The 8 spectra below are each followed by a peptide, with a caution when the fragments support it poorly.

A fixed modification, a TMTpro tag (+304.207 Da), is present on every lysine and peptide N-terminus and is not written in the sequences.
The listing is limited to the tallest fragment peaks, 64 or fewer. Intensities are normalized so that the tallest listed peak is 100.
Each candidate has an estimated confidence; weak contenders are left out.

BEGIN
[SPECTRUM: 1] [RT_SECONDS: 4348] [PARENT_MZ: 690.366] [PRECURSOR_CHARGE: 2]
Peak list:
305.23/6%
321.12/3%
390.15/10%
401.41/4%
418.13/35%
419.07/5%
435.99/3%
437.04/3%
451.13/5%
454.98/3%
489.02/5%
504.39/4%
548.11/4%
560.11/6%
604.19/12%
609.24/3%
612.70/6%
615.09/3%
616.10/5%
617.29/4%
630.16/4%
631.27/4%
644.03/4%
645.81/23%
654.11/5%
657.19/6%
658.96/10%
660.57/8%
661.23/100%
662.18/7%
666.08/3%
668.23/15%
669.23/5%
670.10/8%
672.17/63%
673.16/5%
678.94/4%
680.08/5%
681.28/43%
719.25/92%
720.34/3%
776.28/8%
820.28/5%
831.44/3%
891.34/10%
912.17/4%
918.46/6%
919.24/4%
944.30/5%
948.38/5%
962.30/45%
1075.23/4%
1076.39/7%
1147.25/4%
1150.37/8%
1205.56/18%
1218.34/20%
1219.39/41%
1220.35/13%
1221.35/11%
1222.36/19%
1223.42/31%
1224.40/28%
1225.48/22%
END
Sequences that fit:
1) LWDTAGQER, probability 0.50
2) IWDTAGQER, probability 0.50
Ions assigned (top candidate):
489.02: y4
560.11: y5
661.23: y6
776.28: y7
962.30: y8
418.13: b1
604.19: b2
719.25: b3
820.28: b4
891.34: b5
948.38: b6
1076.39: b7
1205.56: b8
944.30: y8-18
390.15: a1
681.28: parent-18^2
419.07: b1 iso1
662.18: y6 iso1
720.34: b3 iso1

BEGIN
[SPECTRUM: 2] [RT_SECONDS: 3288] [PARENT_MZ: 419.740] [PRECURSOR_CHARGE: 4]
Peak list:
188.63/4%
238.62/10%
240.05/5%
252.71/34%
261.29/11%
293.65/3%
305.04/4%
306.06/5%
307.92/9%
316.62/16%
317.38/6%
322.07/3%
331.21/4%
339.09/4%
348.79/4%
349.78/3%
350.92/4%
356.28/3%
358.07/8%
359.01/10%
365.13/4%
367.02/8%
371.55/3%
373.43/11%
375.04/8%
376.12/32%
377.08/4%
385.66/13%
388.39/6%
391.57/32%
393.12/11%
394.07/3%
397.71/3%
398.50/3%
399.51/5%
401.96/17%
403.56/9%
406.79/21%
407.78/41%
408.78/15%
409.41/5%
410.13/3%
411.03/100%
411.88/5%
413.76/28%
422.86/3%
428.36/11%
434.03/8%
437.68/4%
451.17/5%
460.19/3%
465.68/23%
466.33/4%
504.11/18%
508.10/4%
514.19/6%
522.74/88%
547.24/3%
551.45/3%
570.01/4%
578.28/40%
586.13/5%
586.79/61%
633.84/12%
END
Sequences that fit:
1) AQQNNVEHK, probability 0.98
Ions assigned:
465.68: y5^2
522.74: y6^2
586.79: y7^2
391.57: y7^3
376.12: b1
504.11: b2
377.08: b1 iso1

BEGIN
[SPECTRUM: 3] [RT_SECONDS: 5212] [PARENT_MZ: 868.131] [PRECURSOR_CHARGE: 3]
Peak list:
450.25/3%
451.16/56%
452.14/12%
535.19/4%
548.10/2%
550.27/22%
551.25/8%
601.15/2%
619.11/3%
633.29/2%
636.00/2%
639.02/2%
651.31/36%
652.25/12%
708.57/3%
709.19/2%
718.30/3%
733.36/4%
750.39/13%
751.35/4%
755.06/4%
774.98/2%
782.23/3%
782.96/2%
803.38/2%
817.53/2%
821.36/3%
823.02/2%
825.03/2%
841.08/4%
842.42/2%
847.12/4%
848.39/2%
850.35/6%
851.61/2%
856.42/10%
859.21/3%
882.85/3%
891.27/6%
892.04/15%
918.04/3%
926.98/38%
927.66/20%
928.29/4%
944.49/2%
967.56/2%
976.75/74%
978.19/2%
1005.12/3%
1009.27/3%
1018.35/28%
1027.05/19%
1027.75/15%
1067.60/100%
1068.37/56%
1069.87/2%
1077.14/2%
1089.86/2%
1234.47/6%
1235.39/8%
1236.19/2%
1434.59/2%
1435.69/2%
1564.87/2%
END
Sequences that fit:
1) TEPTEDSGISLEM(+15.99)AAVTVK, probability 0.99
Ions assigned:
451.16: y1
550.27: y2
651.31: y3
750.39: y4
821.36: y5
535.19: b2
1234.47: b9
1434.59: b11
718.30: b11^2
782.23: b12^2
891.27: b14^2
926.98: b15^2
976.75: b16^2
1027.05: b17^2
918.04: b15-18^2
1067.60: b18-18^2
1018.35: b17-18^2 or b17-17^2
452.14: y1 iso1
551.25: y2 iso1
652.25: y3 iso1
751.35: y4 iso1
1435.69: b11 iso1

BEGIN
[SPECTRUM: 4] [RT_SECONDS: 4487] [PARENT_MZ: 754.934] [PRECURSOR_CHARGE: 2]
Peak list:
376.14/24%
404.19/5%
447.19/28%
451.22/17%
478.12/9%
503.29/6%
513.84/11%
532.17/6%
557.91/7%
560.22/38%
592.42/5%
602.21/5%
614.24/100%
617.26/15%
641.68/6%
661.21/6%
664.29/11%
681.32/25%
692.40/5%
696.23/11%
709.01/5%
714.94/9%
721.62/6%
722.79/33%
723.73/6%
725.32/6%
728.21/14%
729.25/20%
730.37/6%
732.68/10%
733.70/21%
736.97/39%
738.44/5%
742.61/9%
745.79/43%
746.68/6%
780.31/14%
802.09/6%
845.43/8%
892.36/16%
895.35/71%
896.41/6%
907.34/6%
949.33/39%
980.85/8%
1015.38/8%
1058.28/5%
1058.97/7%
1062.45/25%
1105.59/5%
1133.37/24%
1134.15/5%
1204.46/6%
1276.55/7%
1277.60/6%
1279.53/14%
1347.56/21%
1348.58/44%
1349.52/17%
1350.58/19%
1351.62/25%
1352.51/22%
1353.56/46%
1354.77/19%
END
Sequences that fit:
1) AALGYDYK, probability 0.99
Ions assigned:
451.22: y1
614.24: y2
729.25: y3
892.36: y4
949.33: y5
1062.45: y6
1133.37: y7
376.14: b1
447.19: b2
560.22: b3
617.26: b4
780.31: b5
895.35: b6
1058.28: b7
745.79: parent-18^2
730.37: y3 iso1
896.41: b6 iso1

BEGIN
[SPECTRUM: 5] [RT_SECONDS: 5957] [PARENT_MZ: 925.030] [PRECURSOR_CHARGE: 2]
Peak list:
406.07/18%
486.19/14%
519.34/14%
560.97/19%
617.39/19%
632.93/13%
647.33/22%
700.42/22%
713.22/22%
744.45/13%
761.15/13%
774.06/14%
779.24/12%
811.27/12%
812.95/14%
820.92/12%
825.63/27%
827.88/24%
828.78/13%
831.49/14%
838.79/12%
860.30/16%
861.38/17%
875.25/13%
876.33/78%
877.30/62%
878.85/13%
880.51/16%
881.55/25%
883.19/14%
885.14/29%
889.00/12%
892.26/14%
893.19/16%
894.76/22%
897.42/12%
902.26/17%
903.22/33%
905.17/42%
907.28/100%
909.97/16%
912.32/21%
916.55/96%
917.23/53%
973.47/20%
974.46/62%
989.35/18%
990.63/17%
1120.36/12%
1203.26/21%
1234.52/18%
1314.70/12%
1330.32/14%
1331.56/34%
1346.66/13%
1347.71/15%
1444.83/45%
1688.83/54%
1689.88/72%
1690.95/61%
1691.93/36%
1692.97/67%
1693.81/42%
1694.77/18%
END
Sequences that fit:
1) TIQNDIMLLQLSR, probability 0.99
Ions assigned:
860.30: y7
973.47: y8
406.07: b1
519.34: b2
647.33: b3
876.33: b5
1346.66: b9
486.19: y4-17
744.45: b4-17

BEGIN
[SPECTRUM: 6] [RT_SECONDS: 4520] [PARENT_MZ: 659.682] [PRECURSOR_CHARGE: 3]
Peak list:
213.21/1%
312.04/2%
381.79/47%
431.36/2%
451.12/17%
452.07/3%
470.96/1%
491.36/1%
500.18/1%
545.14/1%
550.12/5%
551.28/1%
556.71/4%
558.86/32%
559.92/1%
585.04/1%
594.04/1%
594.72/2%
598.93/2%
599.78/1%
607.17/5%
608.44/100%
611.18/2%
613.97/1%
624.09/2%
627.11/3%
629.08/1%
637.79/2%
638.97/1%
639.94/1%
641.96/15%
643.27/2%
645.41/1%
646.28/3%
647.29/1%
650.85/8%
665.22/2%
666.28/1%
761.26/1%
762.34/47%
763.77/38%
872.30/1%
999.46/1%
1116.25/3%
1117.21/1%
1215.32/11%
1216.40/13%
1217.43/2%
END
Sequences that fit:
1) DPEPEDEVPDVK, probability 0.99
Ions assigned:
451.12: y1
550.12: y2
762.34: y4
381.79: y4^2
431.36: y5^2
646.28: b3
1116.25: b7
558.86: b7^2
1215.32: b8
608.44: b8^2
763.77: b11^2
1216.40: y8-18
452.07: y1 iso1
551.28: y2 iso1
647.29: b3 iso1
1117.21: b7 iso1
1217.43: y8-18 iso1

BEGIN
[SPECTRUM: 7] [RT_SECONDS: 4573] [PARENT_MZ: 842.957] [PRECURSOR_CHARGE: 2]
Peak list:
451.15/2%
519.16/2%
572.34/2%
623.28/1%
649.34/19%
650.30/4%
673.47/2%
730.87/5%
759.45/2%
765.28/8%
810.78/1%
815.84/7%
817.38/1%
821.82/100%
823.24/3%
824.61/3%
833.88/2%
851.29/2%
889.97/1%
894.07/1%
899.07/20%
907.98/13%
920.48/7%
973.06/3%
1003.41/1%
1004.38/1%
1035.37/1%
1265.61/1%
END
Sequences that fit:
1) DMVDPVTGDK, probability 0.90
Ions assigned:
451.15: y1
623.28: y3
920.48: y6
650.30: b3
765.28: b4
833.88: parent-18^2

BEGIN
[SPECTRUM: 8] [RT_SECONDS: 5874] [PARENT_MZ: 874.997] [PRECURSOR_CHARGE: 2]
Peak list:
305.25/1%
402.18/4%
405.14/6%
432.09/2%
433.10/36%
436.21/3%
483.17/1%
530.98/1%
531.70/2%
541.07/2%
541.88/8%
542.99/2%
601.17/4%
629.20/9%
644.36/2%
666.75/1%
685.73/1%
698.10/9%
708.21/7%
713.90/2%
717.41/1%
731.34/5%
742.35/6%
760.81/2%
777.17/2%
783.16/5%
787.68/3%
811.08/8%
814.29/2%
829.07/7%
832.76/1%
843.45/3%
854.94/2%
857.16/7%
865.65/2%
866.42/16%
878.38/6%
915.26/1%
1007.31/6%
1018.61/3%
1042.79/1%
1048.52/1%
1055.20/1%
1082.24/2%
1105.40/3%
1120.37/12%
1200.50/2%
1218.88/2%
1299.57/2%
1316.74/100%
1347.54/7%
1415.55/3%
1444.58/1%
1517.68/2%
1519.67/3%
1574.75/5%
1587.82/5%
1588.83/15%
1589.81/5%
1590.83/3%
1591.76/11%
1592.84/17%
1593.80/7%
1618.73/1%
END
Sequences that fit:
1) QPVLEFSLENLR, probability 0.99
Ions assigned:
402.18: y3
731.34: y6
878.38: y7
1007.31: y8
1120.37: y9
1316.74: y11
433.10: b1
629.20: b3
742.35: b4
1018.61: b6
1105.40: b7
1347.54: b9
1574.75: b11
405.14: a1
843.45: a5

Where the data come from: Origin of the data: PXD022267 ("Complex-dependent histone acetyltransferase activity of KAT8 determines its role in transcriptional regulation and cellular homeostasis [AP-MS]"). The biological material was derived from Homo sapiens. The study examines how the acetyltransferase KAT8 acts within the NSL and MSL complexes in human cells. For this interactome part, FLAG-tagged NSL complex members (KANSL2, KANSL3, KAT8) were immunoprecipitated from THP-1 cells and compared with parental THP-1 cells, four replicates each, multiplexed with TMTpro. Sample details: strain: THP-1; material: cells, anti-FLAG immunoprecipitate; treatment: anti-FLAG pull-down; mixed bait: parental, FLAG-KANSL2, FLAG-KANSL3, FLAG-KAT8. For digestion, trypsin was used. Recorded with CID fragmentation (instrument: Orbitrap Fusion Lumos). Fragment tolerance: 0.5 m/z.